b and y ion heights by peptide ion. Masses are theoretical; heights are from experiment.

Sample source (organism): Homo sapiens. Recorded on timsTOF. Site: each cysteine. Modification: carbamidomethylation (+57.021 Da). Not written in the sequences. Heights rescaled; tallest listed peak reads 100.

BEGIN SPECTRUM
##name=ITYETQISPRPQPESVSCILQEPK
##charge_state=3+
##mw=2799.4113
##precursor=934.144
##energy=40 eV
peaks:
215.1390(65) [b2]
244.1656(45) [y2]
373.2082(30) [y3]
507.2449(32) [b4]
608.2926(35) [b5]
614.3508(69) [y5]
693.8503(26) [y12 2+]
736.3512(49) [b6]
756.3963(43) [b13 2+]
849.4352(43) [b7]
884.4565(31) [y15 2+]
887.4655(92) [y7]
932.9829(54) [y16 2+]
936.4673(20) [b8]
974.4976(44) [y8]
976.4990(41) [y17 2+]
1033.0410(26) [y18 2+]
1033.5200(100) [b9]
1097.0703(39) [y19 2+]
1147.5941(30) [y20 2+]
1160.5980(32) [y10]
1212.1154(51) [y21 2+]
1344.1709(15) [y23 2+]
END SPECTRUM

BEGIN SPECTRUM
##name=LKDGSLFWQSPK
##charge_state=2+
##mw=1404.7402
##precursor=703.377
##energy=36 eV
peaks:
244.1656(76) [y2]
331.1976(56) [y3]
357.2133(64) [b3]
414.2347(31) [b4]
459.2562(58) [y4]
614.3508(52) [b6]
645.3355(100) [y5]
792.4039(28) [y6]
905.4880(77) [y7]
992.5200(28) [y8]
1049.5415(39) [y9]
1075.5571(66) [b9]
1162.5891(15) [b10]
1164.5684(69) [y10]
END SPECTRUM

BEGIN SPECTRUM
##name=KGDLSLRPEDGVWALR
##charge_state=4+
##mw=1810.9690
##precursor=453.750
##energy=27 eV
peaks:
359.2401(82) [y3]
414.2347(57) [b4]
498.7773(58) [b9 2+]
545.3195(58) [y4]
556.2908(46) [b10 2+]
584.8015(70) [b11 2+]
614.3508(54) [b6]
634.3357(100) [b12 2+]
756.4201(17) [y13 2+]
996.5472(23) [b9]
1168.5957(54) [b11]
END SPECTRUM

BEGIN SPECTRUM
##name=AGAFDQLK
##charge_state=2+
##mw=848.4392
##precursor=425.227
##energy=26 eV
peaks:
260.1969(24) [y2]
388.2554(18) [y3]
462.1983(42) [b5]
503.2824(63) [y4]
590.2569(19) [b6]
650.3508(62) [y5]
703.3409(25) [b7]
721.3879(20) [y6]
778.4094(100) [y7]
END SPECTRUM

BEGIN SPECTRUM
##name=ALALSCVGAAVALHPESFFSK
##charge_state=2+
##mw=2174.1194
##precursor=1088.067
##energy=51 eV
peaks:
256.1656(63) [b3]
369.2496(58) [b4]
456.2816(32) [b5]
615.3137(67) [y5]
616.3123(46) [b6]
715.3807(56) [b7]
744.3563(100) [y6]
841.4091(74) [y7]
843.4393(47) [b9]
914.4764(71) [b10]
978.4680(35) [y8]
1084.5819(35) [b12]
1162.5891(35) [y10]
1334.7250(56) [b14]
1460.7533(48) [y14]
END SPECTRUM

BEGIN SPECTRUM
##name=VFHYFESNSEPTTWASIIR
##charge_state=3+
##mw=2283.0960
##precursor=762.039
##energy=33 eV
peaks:
288.2030(20) [y2]
384.2030(42) [b3]
401.2871(25) [y3]
488.3191(36) [y4]
512.7298(66) [b8 2+]
522.7955(100) [y9 2+]
547.2664(42) [b4]
556.2458(47) [b9 2+]
559.3562(17) [y5]
587.3168(16) [y10 2+]
620.7671(31) [b10 2+]
694.3348(27) [b5]
719.8173(25) [b12 2+]
745.4355(37) [y6]
823.3774(13) [b6]
846.4832(24) [y7]
910.4094(22) [b7]
947.5309(31) [y8]
1024.4523(24) [b8]
1044.5836(54) [y9]
1111.4844(28) [b9]
1173.6262(19) [y10]
1240.5270(32) [b10]
1438.6273(12) [b12]
END SPECTRUM

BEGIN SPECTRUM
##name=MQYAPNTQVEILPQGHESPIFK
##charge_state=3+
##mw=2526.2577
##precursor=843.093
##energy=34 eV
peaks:
260.1064(17) [b2]
294.1812(17) [y2]
423.1697(61) [b3]
494.2068(100) [b4]
504.3181(13) [y4]
570.2958(14) [y10 2+]
591.2595(8) [b5]
591.3501(15) [y5]
626.8379(12) [y11 2+]
683.3799(9) [y12 2+]
705.3025(7) [b6]
720.3926(10) [y6]
747.9012(13) [y13 2+]
797.4354(18) [y14 2+]
806.3502(9) [b7]
857.4516(7) [y7]
861.4647(14) [y15 2+]
904.4434(7) [b16 2+]
914.4730(11) [y8]
934.4088(10) [b8]
969.0100(18) [y17 2+]
1017.5364(92) [y18 2+]
1033.4772(10) [b9]
1053.0549(29) [y19 2+]
1117.5492(9) [b20 2+]
1134.5865(63) [y20 2+]
1139.5844(11) [y10]
1162.5198(4) [b10]
1191.0834(9) [b21 2+]
1198.6158(11) [y21 2+]
1252.6685(4) [y11]
1275.6038(9) [b11]
1388.6879(8) [b12]
1494.7952(4) [y13]
END SPECTRUM

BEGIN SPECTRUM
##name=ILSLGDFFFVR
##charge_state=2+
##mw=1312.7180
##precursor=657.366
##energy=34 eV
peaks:
274.1874(20) [y2]
314.2074(74) [b3]
568.3242(45) [y4]
599.3399(20) [b6]
715.3926(43) [y5]
830.4196(40) [y6]
887.4410(63) [y7]
1000.5251(52) [y8]
1087.5571(100) [y9]
1139.6135(25) [b10]
1200.6411(39) [y10]
END SPECTRUM

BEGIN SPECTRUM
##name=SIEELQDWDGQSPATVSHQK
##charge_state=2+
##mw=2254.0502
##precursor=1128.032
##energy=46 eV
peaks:
572.2926(76) [b5]
598.3307(32) [y5]
699.3784(44) [y6]
815.3781(100) [b7]
867.4683(48) [y8]
954.5003(78) [y9]
1139.5803(91) [y11]
1388.5964(59) [b12]
END SPECTRUM

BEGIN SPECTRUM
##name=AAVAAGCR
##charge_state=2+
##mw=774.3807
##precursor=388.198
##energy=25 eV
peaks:
242.1499(46) [b3]
392.1711(58) [y3]
463.2082(73) [y4]
534.2453(100) [y5]
633.3137(68) [y6]
704.3508(38) [y7]
END SPECTRUM

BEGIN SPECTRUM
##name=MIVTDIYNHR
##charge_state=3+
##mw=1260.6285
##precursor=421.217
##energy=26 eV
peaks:
351.6877(32) [y5 2+]
409.2012(40) [y6 2+]
426.2208(26) [y3]
459.7250(40) [y7 2+]
509.2592(56) [y8 2+]
565.8013(20) [y9 2+]
589.2841(100) [y4]
702.3682(63) [y5]
817.3951(34) [y6]
918.4428(19) [y7]
1017.5112(15) [y8]
END SPECTRUM

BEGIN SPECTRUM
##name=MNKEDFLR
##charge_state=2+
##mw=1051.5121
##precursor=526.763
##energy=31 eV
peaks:
246.0907(62) [b2]
288.2030(39) [y2]
374.1856(30) [b3]
435.2714(56) [y3]
503.2282(20) [b4]
550.2984(90) [y4]
618.2552(26) [b5]
679.3409(100) [y5]
765.3236(44) [b6]
807.4359(71) [y6]
921.4789(94) [y7]
END SPECTRUM

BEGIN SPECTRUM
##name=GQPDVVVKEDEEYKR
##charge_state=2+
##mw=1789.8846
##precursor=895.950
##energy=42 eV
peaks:
466.2773(84) [y3]
595.3198(91) [y4]
596.3038(92) [b6]
695.3723(87) [b7]
724.3624(61) [y5]
952.5098(63) [b9]
1096.5270(54) [y8]
1195.5953(100) [y9]
1605.8119(42) [y13]
END SPECTRUM

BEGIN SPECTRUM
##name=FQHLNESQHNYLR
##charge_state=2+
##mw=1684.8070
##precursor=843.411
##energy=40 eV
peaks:
288.2030(56) [y2]
413.1932(100) [b3]
451.2664(24) [y3]
526.2772(27) [b4]
565.3093(70) [y4]
640.3202(50) [b5]
702.3682(83) [y5]
769.3628(45) [b6]
830.4268(63) [y6]
856.3948(42) [b7]
917.4588(48) [y7]
984.4534(25) [b8]
1046.5013(62) [y8]
1160.5443(38) [y9]
1273.6284(27) [y10]
1410.6873(25) [y11]
END SPECTRUM